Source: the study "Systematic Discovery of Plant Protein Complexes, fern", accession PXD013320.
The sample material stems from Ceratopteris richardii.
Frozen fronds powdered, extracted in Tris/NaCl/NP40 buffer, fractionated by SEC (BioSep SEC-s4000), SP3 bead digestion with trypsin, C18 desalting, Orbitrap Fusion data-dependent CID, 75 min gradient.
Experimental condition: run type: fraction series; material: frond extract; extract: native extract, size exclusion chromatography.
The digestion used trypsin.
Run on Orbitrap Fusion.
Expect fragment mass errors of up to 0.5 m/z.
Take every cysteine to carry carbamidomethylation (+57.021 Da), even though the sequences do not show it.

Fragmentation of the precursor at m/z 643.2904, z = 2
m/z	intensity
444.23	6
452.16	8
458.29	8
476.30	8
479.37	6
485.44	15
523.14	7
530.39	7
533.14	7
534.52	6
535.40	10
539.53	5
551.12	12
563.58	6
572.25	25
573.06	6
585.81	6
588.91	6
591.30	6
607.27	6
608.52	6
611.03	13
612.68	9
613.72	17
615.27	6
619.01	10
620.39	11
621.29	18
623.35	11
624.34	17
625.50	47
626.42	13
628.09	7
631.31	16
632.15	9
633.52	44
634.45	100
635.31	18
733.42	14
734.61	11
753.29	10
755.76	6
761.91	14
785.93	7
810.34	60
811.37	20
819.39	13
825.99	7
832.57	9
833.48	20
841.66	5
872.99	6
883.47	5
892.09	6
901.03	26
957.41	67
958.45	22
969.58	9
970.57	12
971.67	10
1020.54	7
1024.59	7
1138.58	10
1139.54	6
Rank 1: AASVFGETNM(+15.99)DK, probability 0.99
Modified residues: oxidation on M10
Calculated monoisotopic mass: 1284.5656 Da
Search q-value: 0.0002
Organism: Ceratopteris richardii
Marked peaks: 634.45 is precursor-H2O++, 957.41 is y8, 810.34 is y7, 572.25 is y10++, 958.45 is y8 isotope, 811.37 is y7 isotope, 624.34 is y5, 753.29 is y6, 476.30 is b5, 458.29 is b5-H2O, 523.14 is y4, 1024.59 is b10, 533.14 is b6, 607.27 is y5-NH3, 479.37 is y8++